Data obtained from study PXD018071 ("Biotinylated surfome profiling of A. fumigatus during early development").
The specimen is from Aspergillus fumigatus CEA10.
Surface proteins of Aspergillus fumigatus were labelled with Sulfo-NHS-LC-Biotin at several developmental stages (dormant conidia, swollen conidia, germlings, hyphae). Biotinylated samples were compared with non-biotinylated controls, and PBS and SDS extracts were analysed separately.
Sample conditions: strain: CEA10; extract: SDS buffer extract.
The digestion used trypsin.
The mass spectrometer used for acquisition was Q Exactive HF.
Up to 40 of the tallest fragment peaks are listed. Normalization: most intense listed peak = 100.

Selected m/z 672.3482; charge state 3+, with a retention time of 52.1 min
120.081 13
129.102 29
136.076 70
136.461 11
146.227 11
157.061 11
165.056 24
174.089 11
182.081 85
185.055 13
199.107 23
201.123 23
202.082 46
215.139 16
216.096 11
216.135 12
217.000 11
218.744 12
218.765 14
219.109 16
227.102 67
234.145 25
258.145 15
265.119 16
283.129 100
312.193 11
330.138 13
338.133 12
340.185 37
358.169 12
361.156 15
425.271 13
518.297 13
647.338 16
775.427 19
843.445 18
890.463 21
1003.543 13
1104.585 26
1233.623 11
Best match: SNQPEILETIDKEGQVSK
How sure: 0.99
PTMs: none
Calculated monoisotopic mass: 2014.0219 Da
Precursor error: +0.4 ppm
Backbone bonds with an ion: 10 of 17
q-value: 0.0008
Source protein: ATP synthase subunit alpha (ATP1, A0A9P8NLK0)
Position in protein: 553-570
Species: Aspergillus fumigatus
Neutral mass: 2014.023 Da
Order not fixed by the main ion series: S1-N2, P4-L7, G14-V16, S17-K18
Marked peaks: y1-H2O (129.102); a2 (174.089); b2-NH3 (185.055); b2 (202.082); y2-H2O (216.135); y2 (234.145); b3 (330.138); internal-PEI (340.185); y5 (518.297); y6 (647.338); y7 (775.427); y15++ (843.445); y8 (890.463); y9 (1003.543); y10 (1104.585); y11 (1233.623)